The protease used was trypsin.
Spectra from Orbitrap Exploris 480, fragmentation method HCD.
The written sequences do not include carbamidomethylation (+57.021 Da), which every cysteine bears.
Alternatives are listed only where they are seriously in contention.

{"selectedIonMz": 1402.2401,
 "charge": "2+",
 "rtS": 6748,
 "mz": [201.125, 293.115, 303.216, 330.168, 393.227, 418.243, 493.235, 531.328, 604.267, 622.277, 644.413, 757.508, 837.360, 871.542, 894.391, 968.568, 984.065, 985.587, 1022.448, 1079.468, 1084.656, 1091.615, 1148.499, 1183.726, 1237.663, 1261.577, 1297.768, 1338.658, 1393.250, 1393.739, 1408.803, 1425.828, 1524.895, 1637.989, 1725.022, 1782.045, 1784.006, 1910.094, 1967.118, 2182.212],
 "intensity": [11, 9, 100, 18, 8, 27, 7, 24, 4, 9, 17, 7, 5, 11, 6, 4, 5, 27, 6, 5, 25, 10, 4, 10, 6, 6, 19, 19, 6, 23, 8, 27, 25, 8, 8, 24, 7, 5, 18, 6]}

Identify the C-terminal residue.
That is arginine (R).

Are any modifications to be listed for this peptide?
No.

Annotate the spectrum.
| m/z | ion |
|---|---|
| 303.216 | y2 |
| 418.243 | y3 |
| 531.328 | y4 |
| 644.413 | y5 |
| 871.542 | y7 |
| 985.587 | y8 |
| 1084.656 | y9 |
| 1183.726 | y10 |
| 1297.768 | y11 |
| 1425.828 | y12 |
| 1524.895 | y13 |
| 1637.989 | y14 |
| 1725.022 | y15 |
| 1782.045 | y16 |
| 1910.094 | y17 |
| 1967.118 | y18 |
| 984.065 | y18²⁺ |
| 2182.212 | y20 |
| 1091.615 | y20²⁺ |
| 1237.663 | y22²⁺ |
| 201.125 | b2 |
| 330.168 | b3 |
| 493.235 | b4 |
| 622.277 | b5 |
| 894.391 | b8 |
| 1022.448 | b9 |
| 1079.468 | b10 |
| 968.568 | y8-NH3 |
| 1408.803 | y12-NH3 |
| 604.267 | b5-H2O |
| 1148.499 | b11-H2O |
| 1261.577 | b12-H2O |
| 1393.250 | p-H2O²⁺ |
| 1393.739 | p-NH3²⁺ |
| 293.115 | internal-EY |

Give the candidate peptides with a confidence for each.
SLEYESQGQGSIVQNVVNNLIIDKR
Match confidence: 0.99

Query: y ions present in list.
y2, y3, y4, y5, y7, y8, y9, y10, y11, y12, y13, y14, y15, y16, y17, y18, y20 and y22.